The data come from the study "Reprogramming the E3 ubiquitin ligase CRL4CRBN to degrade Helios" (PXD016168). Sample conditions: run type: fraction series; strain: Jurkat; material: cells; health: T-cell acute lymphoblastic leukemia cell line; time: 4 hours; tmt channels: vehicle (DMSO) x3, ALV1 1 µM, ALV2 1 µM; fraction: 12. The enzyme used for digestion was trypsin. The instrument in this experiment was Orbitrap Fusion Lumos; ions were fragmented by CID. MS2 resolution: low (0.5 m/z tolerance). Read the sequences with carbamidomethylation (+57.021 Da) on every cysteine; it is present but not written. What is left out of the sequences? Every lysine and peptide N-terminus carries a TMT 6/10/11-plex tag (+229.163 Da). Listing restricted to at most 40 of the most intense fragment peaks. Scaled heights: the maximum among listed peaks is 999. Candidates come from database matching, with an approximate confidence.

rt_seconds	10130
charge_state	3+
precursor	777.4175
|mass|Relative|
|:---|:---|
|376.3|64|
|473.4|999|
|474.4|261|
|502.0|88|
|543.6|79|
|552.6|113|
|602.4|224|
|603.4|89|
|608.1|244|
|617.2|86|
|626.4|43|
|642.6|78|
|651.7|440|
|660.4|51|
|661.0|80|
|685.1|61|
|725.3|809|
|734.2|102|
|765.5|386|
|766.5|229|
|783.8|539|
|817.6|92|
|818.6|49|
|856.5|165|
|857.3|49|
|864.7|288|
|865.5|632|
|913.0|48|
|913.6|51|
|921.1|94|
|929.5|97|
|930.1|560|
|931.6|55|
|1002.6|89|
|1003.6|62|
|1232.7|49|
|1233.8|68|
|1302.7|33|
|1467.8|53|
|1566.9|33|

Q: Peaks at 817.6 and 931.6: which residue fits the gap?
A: The difference is 114.0, which corresponds to asparagine (N), residue mass 114.0.

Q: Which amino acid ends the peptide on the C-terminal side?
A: K, that is, lysine.

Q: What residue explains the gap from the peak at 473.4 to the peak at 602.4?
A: Gap 129.0: glutamate (E), residue mass 129.0.

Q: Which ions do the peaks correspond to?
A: y1 +K 376.3 | y2 +P 473.4 | y3 +E 602.4 | y4 +Y 765.5 | b5 817.6 | b6 +N 931.6 | b7 +A 1002.6 | b7(2+) 502.0 | b8(2+) +T 552.6 | b9 +E 1232.7 | b9(2+) 617.2 | b10(2+) +S 660.4 | b11(2+) +F 734.2 | b12(2+) +V 783.8 | b14(2+) +YE 929.5 | b6-H2O 913.6 | b9-H2O(2+) 608.1 | b10-NH3 1302.7 | b10-H2O(2+) 651.7 | b11-H2O(2+) 725.3 | y5 or b13(2+) 864.7 | y2 M+1 474.4 | y3 M+1 603.4 | y4 M+1 766.5 | b5 M+1 818.6 | b7 M+1 1003.6

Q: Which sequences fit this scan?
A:
#1 EVM[+15.9949]VLNATESFVYEPK: 99%

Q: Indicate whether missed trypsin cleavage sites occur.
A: No site was missed.

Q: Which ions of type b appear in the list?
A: b5, b6, b7, b8, b9, b10, b11, b12 and b14.

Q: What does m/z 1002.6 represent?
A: Peak at m/z 1002.6, assigned b7: the first 7 residues (EVMVLNA), charge 1+.

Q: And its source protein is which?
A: Gamma-interferon-inducible protein 16 (IFI16, Q16666), residues 579 to 594.